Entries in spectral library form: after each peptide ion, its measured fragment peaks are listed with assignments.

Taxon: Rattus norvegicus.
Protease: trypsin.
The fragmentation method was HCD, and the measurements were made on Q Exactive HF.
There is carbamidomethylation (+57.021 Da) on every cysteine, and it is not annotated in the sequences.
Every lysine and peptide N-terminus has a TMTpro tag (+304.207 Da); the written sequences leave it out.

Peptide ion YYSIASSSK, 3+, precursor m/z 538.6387
120.081	39	?
136.076	40	immonium Y
147.076	11	int(SS-CO)
157.061	8	int(SS-H2O)
158.092	14	?
159.076	5	int(AS)
159.092	9	?
173.128	9	?
175.071	6	int(SS)
175.119	53	?
197.128	5	?
211.062	14	?
230.170	40	?
233.180	15	?
251.150	6	?
260.674	6	y(2)-H2O(2+)
295.185	7	?
304.025	8	?
304.212	5	?
305.214	48	tag ion
323.224	12	?
350.684	8	?
376.251	7	?
388.287	20	?
404.283	8	?
406.262	5	?
418.298	11	?
419.257	7	?
420.241	10	?
433.272	12	?
434.256	11	?
440.282	16	a(1)
450.315	6	?
451.319	77	y(1)
463.282	6	?
467.274	5	?
468.277	62	b(1)
505.295	8	?
505.330	7	?
522.357	5	?
529.345	7	?
533.325	5	?
562.351	5	?
594.319	7	?
603.346	10	a(2)
610.351	6	?
618.378	5	?
625.384	17	y(3)
631.340	50	b(2)
635.331	5	?
664.347	6	?
681.389	9	?
690.378	16	a(3)
700.362	79	b(3)-H2O
712.416	15	y(4)
717.369	7	?
718.372	100	b(3)
779.453	6	?
783.453	6	y(5)
793.389	9	?
803.463	8	a(4)
813.446	8	b(4)-H2O
831.455	15	b(4)
921.482	6	?
Confidence: firm, 99%

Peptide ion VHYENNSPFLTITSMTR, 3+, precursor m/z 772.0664
120.081	17	immonium F
136.076	76	immonium Y
158.093	6	y(1)-NH3
175.119	26	y(1)
185.092	4	int(SP)
187.144	9	int(LT-CO)
215.139	9	int(LT)
217.134	32	int(PF-CO)
229.093	5	int(NN)
230.170	8	?
233.180	5	?
245.129	27	int(PF)
257.177	11	?
259.140	10	y(2)-NH3
265.118	6	int(YE-CO)
271.175	50	b(2)(2+)
273.135	5	int(HY-CO)
276.167	5	y(2)
293.113	9	int(YE)
301.130	11	int(HY)
304.028	6	?
305.214	19	tag ion
323.225	6	?
332.160	4	int(SPF)
338.709	8	?
352.706	16	b(3)(2+)
358.213	9	int(PFL)
376.288	25	a(1)
390.181	5	y(3)-NH3
403.231	8	?
404.283	100	b(1)
407.207	4	y(3)
412.162	4	?
417.228	26	b(4)(2+)
418.299	5	?
441.250	10	?
451.320	15	?
451.738	4	?
459.261	6	int(PFLT)
474.249	19	b(5)(2+)
494.240	10	y(4)
508.760	7	?
513.347	21	a(2)
522.757	6	b(6)-NH3(2+)
531.271	12	b(6)(2+)
541.342	95	b(2)
552.277	4	?
556.776	4	?
557.268	10	?
565.781	12	b(7)-H2O(2+)
574.787	7	b(7)(2+)
595.287	23	y(5)
614.800	4	b(8)-NH3(2+)
676.410	9	a(3)
704.406	12	b(3)
708.371	18	y(6)
765.393	6	?
809.419	44	y(7)
833.448	10	b(4)
922.503	25	y(8)
947.491	4	b(5)
1069.572	15	y(9)
1166.625	39	y(10)
1253.657	4	y(11)
Confidence: firm, 99%

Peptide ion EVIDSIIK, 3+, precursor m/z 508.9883
120.081	35	?
136.076	5	?
141.066	5	?
167.082	9	?
169.134	34	?
173.129	9	?
175.119	9	?
195.077	15	?
197.129	12	?
199.180	5	?
201.123	5	?
213.087	10	?
229.118	6	?
230.170	20	?
233.180	8	?
242.113	6	?
254.150	6	?
255.145	27	?
271.176	6	?
272.172	9	?
304.031	7	?
305.214	25	tag ion
314.134	5	?
327.190	8	?
353.146	5	?
382.208	10	?
390.303	10	?
406.262	8	a(1)
418.298	31	?
424.288	9	?
433.273	16	?
434.257	65	b(1)
450.316	5	?
451.320	100	y(1)
452.283	30	?
457.252	40	?
505.330	13	a(2)
515.315	5	b(2)-H2O
519.347	8	?
521.305	8	?
531.383	5	?
532.323	5	?
533.326	93	b(2)
539.315	31	?
546.357	11	y(7)(2+)
547.341	50	?
556.320	29	?
564.404	58	y(2)
602.421	7	?
618.414	7	a(3)
636.346	5	?
646.410	30	b(3)
653.373	63	?
658.389	8	?
668.374	5	?
686.383	15	?
703.432	10	?
745.422	7	?
755.405	23	?
761.437	46	b(4)
773.416	15	?
774.467	11	?
830.458	27	b(5)-H2O
848.468	20	b(5)
Confidence: firm, 99%